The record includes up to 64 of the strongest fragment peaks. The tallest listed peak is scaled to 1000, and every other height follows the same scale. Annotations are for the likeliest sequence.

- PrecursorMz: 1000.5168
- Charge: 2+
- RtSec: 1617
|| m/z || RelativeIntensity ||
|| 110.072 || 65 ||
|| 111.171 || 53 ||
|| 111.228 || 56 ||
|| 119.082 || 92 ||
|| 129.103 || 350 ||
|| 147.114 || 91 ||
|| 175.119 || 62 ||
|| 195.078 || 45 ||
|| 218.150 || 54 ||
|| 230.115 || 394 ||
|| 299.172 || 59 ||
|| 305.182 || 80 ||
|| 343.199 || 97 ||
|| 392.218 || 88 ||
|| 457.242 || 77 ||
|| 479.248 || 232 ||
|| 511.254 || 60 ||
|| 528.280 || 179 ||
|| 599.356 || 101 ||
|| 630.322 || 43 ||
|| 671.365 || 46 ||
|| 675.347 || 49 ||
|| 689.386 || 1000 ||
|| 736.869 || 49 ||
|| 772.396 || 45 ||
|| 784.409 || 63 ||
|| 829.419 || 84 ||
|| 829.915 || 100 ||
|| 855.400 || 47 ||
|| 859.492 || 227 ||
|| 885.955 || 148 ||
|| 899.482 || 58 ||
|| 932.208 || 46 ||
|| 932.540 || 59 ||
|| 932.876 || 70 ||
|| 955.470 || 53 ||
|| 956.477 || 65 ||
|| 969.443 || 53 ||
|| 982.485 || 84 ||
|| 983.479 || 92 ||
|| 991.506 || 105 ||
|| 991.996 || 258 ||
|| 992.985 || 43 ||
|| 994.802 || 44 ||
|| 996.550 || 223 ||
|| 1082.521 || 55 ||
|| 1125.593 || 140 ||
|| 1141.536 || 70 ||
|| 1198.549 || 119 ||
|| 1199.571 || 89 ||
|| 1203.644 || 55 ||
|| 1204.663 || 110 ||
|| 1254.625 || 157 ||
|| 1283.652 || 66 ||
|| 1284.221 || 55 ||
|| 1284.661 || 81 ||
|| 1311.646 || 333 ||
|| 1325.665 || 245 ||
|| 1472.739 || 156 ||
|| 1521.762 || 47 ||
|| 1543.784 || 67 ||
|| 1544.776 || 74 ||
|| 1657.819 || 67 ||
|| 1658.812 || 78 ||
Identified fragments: {"H immonium": 110.072, "y1-H2O": 129.103, "y1": 147.114, "y2": 218.150, "b2": 230.115, "int. LNA": 299.172, "y3": 305.182, "b3": 343.199, "y4": 392.218, "b4": 457.242, "y5": 479.248, "b5-NH3": 511.254, "b5": 528.280, "y7-H2O": 671.365, "b6": 675.347, "y7": 689.386, "y14++": 736.869, "y15++": 772.396, "y16++": 829.419, "y16++ M+1": 829.915, "y9": 859.492, "y17++": 885.955, "precursor-H2O++": 991.506, "precursor-NH3++": 991.996, "y10": 996.550, "y11": 1125.593, "b10": 1141.536, "b11": 1198.549, "y12": 1254.625, "b12": 1311.646, "y13": 1325.665, "y14": 1472.739, "b14": 1521.762, "y15": 1543.784, "y15 M+1": 1544.776, "y16": 1657.819, "y16 M+1": 1658.812}
Peptide candidates: {"TQLNAFAEEHGIPISSSAK": 0.99}
Modifications: none
Precursor error: +9.0 ppm
Share of listed intensity explained: 77%
Taxon: Nitratidesulfovibrio vulgaris
Precursor neutral mass: 1999.019 Da

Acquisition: Species in the dataset: Nitratidesulfovibrio vulgaris str. Hildenborough and Methanococcus maripaludis S2. Experimental condition: material: whole cells; medium: CCMA medium, anaerobic, 37 °C; time: stationary phase. The protein sample was treated with trypsin for digestion. Spectra from Orbitrap Exploris 480, fragmentation method HCD.